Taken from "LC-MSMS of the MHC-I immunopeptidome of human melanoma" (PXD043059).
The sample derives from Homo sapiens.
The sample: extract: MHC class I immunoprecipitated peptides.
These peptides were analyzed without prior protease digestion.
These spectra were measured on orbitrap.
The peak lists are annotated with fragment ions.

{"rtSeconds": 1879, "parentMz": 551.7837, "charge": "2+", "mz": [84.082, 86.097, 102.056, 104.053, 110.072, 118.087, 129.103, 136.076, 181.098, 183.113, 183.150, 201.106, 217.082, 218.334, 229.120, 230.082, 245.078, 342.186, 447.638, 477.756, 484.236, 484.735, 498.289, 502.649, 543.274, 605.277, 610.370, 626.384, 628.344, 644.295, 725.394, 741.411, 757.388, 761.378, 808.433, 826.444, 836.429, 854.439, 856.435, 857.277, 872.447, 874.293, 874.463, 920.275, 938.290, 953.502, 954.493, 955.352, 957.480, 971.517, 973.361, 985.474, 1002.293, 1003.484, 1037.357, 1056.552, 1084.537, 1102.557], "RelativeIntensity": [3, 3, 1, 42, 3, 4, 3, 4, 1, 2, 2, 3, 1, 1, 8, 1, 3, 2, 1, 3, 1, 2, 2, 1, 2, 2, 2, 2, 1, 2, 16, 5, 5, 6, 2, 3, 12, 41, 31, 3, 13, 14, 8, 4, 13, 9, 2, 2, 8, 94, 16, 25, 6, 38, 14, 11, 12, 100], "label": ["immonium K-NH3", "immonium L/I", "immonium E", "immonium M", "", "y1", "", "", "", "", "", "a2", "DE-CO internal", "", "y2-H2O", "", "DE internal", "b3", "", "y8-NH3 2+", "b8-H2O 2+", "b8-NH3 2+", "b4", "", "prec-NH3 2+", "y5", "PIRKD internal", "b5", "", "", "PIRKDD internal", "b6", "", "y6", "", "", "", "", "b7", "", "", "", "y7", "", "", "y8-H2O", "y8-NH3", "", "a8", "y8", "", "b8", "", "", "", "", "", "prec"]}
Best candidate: MPIRKDDEV
Assignment confidence: 0.99
Also possible: -
Modifications: none
Molecular formula: C46H79N13O16S
Theoretical neutral mass: 1101.5488 Da
Mass error: +3.6 ppm
Intensity explained: 63%
Bond coverage: 8 of 8
Observed mass: 1101.553 Da
Residues the ladder does not order: none